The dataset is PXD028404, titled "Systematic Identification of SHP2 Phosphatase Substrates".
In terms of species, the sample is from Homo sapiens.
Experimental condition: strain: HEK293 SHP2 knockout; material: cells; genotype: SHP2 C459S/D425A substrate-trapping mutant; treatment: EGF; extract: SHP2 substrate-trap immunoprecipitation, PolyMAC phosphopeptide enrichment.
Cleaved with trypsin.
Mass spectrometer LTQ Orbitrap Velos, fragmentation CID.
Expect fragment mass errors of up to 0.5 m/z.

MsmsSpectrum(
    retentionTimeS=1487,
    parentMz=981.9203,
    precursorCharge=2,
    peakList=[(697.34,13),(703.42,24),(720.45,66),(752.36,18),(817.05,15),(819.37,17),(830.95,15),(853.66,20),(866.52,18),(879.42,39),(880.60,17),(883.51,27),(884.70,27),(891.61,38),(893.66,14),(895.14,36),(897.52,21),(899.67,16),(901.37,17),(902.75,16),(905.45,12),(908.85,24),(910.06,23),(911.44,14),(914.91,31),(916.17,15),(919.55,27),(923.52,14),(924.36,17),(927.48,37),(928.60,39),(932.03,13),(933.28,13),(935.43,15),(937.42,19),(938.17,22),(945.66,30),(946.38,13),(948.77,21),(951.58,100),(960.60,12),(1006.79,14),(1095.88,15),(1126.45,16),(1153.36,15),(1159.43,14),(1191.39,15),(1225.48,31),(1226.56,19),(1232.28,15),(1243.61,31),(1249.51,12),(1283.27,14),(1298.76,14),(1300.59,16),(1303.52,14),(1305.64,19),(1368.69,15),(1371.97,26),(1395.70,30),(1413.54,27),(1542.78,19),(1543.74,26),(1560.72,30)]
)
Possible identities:
  EDSARVY(ph)ENVGLM(ox)QQQ, probability 90%
  EDS(ph)ARVYENVGLM(ox)QQQ, probability 5%
Same sequence; the site is what is uncertain.
Mods: phosphorylation on Y7 and oxidation on M13
Mass error: +3.6 ppm
Share of listed intensity explained: 24%
Protein match: Tyrosine-protein phosphatase non-receptor type 11 (PTPN11, Q06124)
Cleavage: one end was not made by the enzyme
Order not shown by the fragments: E1-A4, R5-V6, E8-N9, L12-Q16
Identified fragments, taking the likeliest candidate:
  703.42 y6-NH3
  720.45 y6
  819.37 y7
  901.37 b7
  1126.45 b9-H2O
  1225.48 b10-H2O
  1243.61 b10
  1300.59 b11
  1305.64 y10
  1395.70 b12-H2O
  1542.78 y12-H2O or b13-H2O
  1543.74 y12-NH3 or b13-NH3
  1560.72 y12